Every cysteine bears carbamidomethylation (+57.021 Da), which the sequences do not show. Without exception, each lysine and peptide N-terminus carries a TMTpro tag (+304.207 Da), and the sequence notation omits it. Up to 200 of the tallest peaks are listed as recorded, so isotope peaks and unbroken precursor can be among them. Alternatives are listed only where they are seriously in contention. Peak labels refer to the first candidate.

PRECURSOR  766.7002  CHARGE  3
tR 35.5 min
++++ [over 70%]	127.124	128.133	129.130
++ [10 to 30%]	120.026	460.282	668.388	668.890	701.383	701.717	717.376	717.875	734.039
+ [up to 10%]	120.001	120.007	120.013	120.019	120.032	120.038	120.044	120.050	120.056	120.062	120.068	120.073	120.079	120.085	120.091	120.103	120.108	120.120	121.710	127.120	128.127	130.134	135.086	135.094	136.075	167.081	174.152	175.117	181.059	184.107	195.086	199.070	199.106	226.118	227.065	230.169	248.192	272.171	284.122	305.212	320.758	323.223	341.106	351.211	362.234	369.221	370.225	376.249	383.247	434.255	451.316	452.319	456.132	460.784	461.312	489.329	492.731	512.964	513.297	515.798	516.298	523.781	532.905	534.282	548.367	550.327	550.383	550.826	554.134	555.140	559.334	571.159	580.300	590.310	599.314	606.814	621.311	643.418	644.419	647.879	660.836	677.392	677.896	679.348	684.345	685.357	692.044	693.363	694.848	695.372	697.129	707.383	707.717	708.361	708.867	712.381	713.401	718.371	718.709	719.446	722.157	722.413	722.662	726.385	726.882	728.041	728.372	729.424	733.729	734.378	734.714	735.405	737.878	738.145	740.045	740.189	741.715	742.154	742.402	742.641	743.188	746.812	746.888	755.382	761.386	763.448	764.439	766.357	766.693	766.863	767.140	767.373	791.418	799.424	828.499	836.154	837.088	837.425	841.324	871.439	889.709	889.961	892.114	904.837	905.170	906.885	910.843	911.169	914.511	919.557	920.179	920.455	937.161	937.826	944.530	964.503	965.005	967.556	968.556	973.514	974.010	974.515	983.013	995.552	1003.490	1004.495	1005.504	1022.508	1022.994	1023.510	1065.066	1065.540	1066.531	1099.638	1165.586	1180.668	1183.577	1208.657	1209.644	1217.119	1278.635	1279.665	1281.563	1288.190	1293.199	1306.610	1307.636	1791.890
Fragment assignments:
* 175.117 = y1 +R
* 383.247 = y4^2 +ASK
* 919.557 = y6 +PG
* 460.282 = y6^2
* 599.314 = y8^2 +PT[Phospho]
* 362.234 = b1 +G
* 534.282 = b3 +GD
* 621.311 = b4 +S
* 791.418 = b6 +IG
* 920.455 = b7 +E
* 1099.638 = y8-98
* 550.327 = y8-98^2
* 590.310 = y8-18^2
* 1003.490 = b8-98
* 1281.563 = b10-98
* 734.039 = precursor-98^3
* 305.212 = cleaved tag
* 127.120 = reporter
* 127.124 = reporter
* 128.127 = reporter
* 128.133 = reporter
* 129.130 = reporter
* 130.134 = reporter
* 460.784 = y6^2 M+1
* 550.826 = y8-98^2 M+1
* 734.378 = precursor-98^3 M+1
* 734.714 = precursor-98^3 M+2
* 1004.495 = b8-98 M+1
* 1005.504 = b8-98 M+2
Putative IDs:
#1 GGDSIGET[Phospho]PT[Phospho]PGASKR (fair, 80%)
#2 GGDS[Phospho]IGETPT[Phospho]PGASKR (speculative, 10%)

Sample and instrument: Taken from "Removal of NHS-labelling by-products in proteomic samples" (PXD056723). The study covers Homo sapiens and Bos taurus. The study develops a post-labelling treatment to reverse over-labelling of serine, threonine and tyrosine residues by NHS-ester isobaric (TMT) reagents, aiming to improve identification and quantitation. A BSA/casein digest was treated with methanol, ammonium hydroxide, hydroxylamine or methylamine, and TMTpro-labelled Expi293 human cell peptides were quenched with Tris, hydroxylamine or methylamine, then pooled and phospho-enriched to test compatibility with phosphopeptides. Sample details: strain: Expi293; material: cell line tryptic peptides; treatment: pooled quench conditions; extract: phosphopeptide enriched (Zr IMAC); pooled channels: Tris, hydroxylamine, methylamine quench. Digestion: trypsin. MS instrument: Orbitrap Ascend | fragmentation: HCD.